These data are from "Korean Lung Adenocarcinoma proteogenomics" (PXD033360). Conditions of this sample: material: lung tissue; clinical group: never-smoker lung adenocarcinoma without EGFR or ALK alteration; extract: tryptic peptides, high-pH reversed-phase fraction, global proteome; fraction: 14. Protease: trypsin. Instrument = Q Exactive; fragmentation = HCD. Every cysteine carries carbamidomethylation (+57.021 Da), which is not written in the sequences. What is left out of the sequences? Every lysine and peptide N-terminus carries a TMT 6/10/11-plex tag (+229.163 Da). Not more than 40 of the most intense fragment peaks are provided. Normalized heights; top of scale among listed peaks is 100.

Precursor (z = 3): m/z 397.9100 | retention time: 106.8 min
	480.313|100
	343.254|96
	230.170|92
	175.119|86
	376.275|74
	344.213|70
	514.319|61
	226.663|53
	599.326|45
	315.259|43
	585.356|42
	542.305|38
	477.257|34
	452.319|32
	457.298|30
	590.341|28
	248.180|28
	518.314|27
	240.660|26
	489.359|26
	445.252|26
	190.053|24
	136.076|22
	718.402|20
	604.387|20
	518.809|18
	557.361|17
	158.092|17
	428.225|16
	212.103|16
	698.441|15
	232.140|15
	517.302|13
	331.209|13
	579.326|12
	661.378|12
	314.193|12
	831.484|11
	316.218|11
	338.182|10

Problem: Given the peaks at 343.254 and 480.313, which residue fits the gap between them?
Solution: Observed 137.059, residue mass 137.059, matched to histidine (H).

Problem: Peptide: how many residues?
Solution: It contains 9 residues.

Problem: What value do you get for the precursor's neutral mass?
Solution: Taking the proton mass 1.00728 off the m/z and then multiplying by 3 gives 1190.708 Da.

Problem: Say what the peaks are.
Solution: y1 at 175.119, y2 at 232.140, y3 at 331.209, y4 at 445.252, y5 at 542.305, y6 at 599.326, b1 at 343.254, b2 at 480.313, b2++ at 240.660, y1-NH3 at 158.092, y4-NH3 at 428.225, a1 at 315.259, a2 at 452.319, internal-PN at 212.103, intact tag at 230.170

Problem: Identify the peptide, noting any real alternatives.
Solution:
1. LHLGPNVGR (near certain, 99%)

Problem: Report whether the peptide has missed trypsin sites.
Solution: Count: 0.

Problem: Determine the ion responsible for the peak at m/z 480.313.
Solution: You are looking at b2 at m/z 480.313, which corresponds to the first 2 residues (LH), charge 1+.